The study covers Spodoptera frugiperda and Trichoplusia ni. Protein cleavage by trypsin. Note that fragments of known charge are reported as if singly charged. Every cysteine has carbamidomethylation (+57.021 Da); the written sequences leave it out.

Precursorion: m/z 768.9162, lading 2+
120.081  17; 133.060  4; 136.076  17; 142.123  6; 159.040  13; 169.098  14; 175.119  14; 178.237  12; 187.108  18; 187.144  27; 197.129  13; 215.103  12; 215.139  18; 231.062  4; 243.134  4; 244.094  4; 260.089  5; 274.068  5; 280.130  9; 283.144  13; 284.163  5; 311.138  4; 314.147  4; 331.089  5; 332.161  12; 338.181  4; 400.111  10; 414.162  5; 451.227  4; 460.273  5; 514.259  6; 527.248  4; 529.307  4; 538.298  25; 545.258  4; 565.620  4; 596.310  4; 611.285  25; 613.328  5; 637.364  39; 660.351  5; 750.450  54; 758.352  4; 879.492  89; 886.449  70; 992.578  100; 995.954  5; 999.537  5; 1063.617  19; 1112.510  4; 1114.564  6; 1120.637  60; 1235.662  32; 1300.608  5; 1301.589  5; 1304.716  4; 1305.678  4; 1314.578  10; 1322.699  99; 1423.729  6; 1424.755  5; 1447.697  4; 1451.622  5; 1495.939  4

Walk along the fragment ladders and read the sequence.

The precursor sits at m/z 768.9162 with charge 2+, so the neutral mass is 1535.818 Da.

Beginning at water plus a proton (19.018), read the y ions from the C-terminus:
y1 175.119: +156.101 = R
y2 338.181: +163.062 = Y
y4 538.298: +200.117 = possibly L/I + S, or T + V (order not shown)
y5 637.364: +99.066 = V
y6 750.450: +113.086 = L/I
y7 879.492: +129.042 = E
y8 992.578: +113.086 = L/I
y9 1063.617: +71.039 = A
y10 1120.637: +57.020 = G
y11 1235.662: +115.025 = D
y12 1322.699: +87.037 = S
y13 1423.729: +101.030 = T
MH+ exceeds the last y ion by 113.10, corresponding to L/I

b series (read from the N-terminus; start 1.007, a proton):
b2 215.139: +214.132 = possibly L/I + T (order not shown)
b? 545.258: +330.119 = a gap (residues unknown)
b? 999.537: +454.279 = a gap (residues unknown)

Partial sequence: LTSDGALELV[200.117]YR. L is written for L/I.

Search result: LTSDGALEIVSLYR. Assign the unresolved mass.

SL accounts for the 200.117 gap (calc. 200.116).
The whole peptide comes to 1535.820 Da, against 1535.818 measured.

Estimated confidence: very strong, 99%
Annotation: 175.119: y1 | 338.181: y2 | 538.298: y4 | 637.364: y5 | 750.450: y6 | 879.492: y7 | 992.578: y8 | 1063.617: y9 | 1120.637: y10 | 1235.662: y11 | 1322.699: y12 | 1423.729: y13 | 215.139: b2 | 545.258: b6 | 999.537: b10 | 1305.678: y12-NH3 | 197.129: b2-H2O | 284.163: b3-H2O | 527.248: b6-H2O | 187.144: a2 | 169.098: internal-VS-H2O | 187.108: internal-VS | 243.134: internal-LE | 244.094: internal-DGA | 260.089: internal-SDG | 136.076: immonium Y